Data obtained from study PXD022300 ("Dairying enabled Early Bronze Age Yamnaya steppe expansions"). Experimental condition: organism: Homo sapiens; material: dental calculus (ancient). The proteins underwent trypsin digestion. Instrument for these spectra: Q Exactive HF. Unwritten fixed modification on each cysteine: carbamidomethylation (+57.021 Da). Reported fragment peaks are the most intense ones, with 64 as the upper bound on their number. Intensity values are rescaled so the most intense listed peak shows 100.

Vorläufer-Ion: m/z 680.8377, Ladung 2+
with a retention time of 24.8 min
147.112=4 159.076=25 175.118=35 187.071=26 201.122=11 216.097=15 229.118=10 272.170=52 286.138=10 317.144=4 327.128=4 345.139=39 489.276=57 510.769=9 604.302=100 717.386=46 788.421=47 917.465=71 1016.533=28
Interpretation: ASGEVEAIDGVTGR
Match confidence: confident
PTMs: none | Mass error: -1.6 ppm | Explained intensity: 89% | Bond coverage: 9 of 13 | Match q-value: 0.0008 | Precursor neutral mass: 1359.661 Da
Ion assignments: 159.076 = b2, 175.118 = y1, 187.071 = int GE, 201.122 = int VT, 216.097 = b3, 229.118 = int EV, 286.138 = int GEV, 317.144 = a4, 327.128 = b4-H2O, 345.139 = b4, 489.276 = y5, 604.302 = y6, 717.386 = y7, 788.421 = y8, 917.465 = y9, 1016.533 = y10